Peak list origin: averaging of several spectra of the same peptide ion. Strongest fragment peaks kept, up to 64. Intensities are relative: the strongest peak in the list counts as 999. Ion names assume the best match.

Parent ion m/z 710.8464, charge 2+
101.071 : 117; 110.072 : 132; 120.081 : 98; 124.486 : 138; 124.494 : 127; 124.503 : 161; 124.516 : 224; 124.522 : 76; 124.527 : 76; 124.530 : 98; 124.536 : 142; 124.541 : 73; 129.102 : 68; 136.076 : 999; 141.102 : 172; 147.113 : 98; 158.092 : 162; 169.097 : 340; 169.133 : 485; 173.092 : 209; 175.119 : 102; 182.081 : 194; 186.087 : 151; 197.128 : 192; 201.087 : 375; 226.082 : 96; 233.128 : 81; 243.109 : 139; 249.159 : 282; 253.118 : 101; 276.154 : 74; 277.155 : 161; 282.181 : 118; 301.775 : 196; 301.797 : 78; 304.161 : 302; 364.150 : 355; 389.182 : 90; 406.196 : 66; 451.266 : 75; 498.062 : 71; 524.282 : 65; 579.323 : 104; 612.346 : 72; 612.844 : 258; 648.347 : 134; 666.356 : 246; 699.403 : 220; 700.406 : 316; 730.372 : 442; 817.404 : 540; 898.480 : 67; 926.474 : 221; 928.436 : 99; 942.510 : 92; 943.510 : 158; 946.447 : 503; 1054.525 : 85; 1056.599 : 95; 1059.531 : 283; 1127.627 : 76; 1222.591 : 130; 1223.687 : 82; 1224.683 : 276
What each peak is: 101.071 [immonium Q] | 110.072 [immonium H] | 136.076 [immonium Y] | 182.081 [y1] | 253.118 [y2] | 389.182 [internal-PYQ] | 451.266 [b4] | 579.323 [b6] | 648.347 [b7-18] | 666.356 [b7] | 898.480 [a9] | 926.474 [b9] | 1054.525 [b10] | 1222.591 [b12-17]
Peptide: ISIHGASPYQNAY, near certain, 99%
Molecular formula: C64H93N17O20
Calculated mass: 1419.6783 Da
From protein: Uncharacterized protein YddB (yddB, P31827)
Stretches of unproven order: I1-H4, G5-A6, P8-Y9

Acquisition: Sample species: Escherichia coli. Fragmentation mode: HCD.